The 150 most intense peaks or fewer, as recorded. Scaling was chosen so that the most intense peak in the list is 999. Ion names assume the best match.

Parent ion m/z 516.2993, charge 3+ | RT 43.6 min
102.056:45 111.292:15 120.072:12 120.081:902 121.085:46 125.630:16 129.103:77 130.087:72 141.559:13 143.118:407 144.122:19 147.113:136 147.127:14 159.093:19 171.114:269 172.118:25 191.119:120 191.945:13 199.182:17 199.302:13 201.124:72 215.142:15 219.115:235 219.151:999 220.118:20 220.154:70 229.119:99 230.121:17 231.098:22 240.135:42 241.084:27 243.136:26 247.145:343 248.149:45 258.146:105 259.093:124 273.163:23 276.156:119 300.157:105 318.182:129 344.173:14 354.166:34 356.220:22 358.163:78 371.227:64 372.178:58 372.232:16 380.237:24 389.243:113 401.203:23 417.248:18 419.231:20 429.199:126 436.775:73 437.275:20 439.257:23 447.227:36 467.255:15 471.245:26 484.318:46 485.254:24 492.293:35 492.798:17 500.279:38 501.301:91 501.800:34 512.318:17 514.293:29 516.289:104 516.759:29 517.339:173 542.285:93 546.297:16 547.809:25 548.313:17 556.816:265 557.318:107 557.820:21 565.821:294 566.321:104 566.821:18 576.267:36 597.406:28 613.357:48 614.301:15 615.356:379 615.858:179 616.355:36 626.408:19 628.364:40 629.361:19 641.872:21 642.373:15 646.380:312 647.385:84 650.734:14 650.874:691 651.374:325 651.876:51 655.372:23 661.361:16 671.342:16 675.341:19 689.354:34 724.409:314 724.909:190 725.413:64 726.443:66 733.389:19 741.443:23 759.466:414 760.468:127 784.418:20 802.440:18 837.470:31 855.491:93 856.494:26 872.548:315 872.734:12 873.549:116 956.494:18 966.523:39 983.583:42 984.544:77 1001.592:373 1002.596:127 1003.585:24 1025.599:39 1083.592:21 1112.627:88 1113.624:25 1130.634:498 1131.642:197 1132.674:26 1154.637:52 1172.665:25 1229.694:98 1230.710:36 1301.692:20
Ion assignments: 147.113: y1 +K, 276.156: y2 +E, 389.243: y3 +I, 646.380: y5 +EK, 759.466: y6 +I, 380.237: y6²⁺, 872.548: y7 +L, 436.775: y7²⁺, 1001.592: y8 +E, 501.301: y8²⁺, 1130.634: y9 +E, 565.821: y9²⁺, 1229.694: y10 +V, 615.356: y10²⁺, 650.874: y11²⁺ +A, 724.409: y12²⁺ +F, 247.145: b2 +VF, 318.182: b3 +A, 417.248: b4 +V, 546.297: b5 +E, 675.341: b6 +E, 129.103: y1-H2O, 130.087: y1-NH3, 258.146: y2-H2O, 371.227: y3-H2O, 628.364: y5-H2O, 983.583: y8-H2O, 492.293: y8-H2O²⁺, 1112.627: y9-H2O, 556.816: y9-H2O²⁺, 641.872: y11-H2O²⁺, 219.151: a2, 143.118: internal AV-CO, 171.114: internal AV, 191.119: internal FA-CO, 201.124: internal VE-CO, 215.142: internal EL-CO, 219.115: internal FA, 229.119: internal VE, 231.098: internal EE-CO, 241.084: internal EE-H2O, 243.136: internal EL, 259.093: internal EE, 300.157: internal AVE, 354.166: internal EEL-H2O, 356.220: internal ELI, 358.163: internal VEE, 372.178: internal EEL, 429.199: internal AVEE, 447.227: internal FAVE, 471.245: internal VEEL, 484.318: internal LIEK, 102.056: immonium E, 120.081: immonium F, 121.085: immonium F iso1, 144.122: internal AV-CO iso1, 172.118: internal AV iso1, 220.118: internal FA iso1, 220.154: a2 iso1, 230.121: internal VE iso1, 248.149: b2 iso1, 372.232: y3-H2O iso1, 437.275: y7²⁺ iso1, 492.798: y8-H2O²⁺ iso1, 501.800: y8²⁺ iso1, 557.318: y9-H2O²⁺ iso1, 557.820: y9-H2O²⁺ iso2, 566.321: y9²⁺ iso1, 566.821: y9²⁺ iso2, 615.858: y10²⁺ iso1, 616.355: y10²⁺ iso2, 642.373: y11-H2O²⁺ iso1, 647.385: y5 iso1, 651.374: y11²⁺ iso1, 651.876: y11²⁺ iso2, 724.909: y12²⁺ iso1, 725.413: y12²⁺ iso2, 760.468: y6 iso1, 873.549: y7 iso1, 1002.596: y8 iso1, 1113.624: y9-H2O iso1, 1131.642: y9 iso1
Matches:
  VFAVEELIEKIEK, about even
  VFAVEEIIEKIEK, about even
Observed mass: 1545.876 Da

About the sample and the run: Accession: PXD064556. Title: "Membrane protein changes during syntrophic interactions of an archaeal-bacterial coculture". The study's record names Nitratidesulfovibrio vulgaris str. Hildenborough and Methanococcus maripaludis S2. Recorded for this sample: material: whole cells; medium: CCMA medium, anaerobic, 37 °C; time: stationary phase. The protease here was trypsin. MS instrument: Orbitrap Exploris 480 | fragmentation: HCD.